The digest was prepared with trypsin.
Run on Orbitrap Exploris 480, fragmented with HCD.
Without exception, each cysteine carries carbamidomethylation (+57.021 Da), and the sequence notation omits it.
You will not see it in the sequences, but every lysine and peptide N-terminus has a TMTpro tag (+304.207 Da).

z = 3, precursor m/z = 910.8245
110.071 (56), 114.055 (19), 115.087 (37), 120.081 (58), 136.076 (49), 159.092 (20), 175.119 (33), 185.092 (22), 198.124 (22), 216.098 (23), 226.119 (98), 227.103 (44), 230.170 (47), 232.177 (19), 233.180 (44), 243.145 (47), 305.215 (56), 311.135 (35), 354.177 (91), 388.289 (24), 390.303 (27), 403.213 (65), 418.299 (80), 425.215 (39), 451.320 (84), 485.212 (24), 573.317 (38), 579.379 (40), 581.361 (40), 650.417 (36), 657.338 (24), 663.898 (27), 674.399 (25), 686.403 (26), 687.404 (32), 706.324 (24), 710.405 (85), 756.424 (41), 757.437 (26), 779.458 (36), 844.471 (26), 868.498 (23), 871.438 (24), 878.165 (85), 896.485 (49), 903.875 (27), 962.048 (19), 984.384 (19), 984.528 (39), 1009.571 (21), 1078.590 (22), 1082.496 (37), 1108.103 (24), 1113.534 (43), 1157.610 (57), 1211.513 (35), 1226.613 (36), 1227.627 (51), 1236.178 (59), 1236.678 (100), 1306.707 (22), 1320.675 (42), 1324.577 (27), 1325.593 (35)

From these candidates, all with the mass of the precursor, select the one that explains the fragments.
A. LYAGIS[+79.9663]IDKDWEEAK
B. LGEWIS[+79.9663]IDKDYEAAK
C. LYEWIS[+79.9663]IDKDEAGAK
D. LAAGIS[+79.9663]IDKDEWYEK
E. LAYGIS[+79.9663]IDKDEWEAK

C, LYEWIS[+79.9663]IDKDEAGAK.

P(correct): 99%
Peaks accounted for: 710.405 b_3 | 878.165 p-H3PO4+++ | 451.320 y_1 | 418.299 b_1 | 305.215 tag ion | 136.076 Y immonium | 896.485 b_4 | 579.379 y_3 | 581.361 b_2 | 650.417 y_4 | 779.458 y_5 | 663.898 y_7++ | 390.303 a_1 | 1108.103 y_14-H3PO4++ | 1078.590 b_6-H3PO4 | 1306.707 b_8-H3PO4 | 1009.571 b_5 | 159.092 W immonium | 962.048 y_12-H3PO4++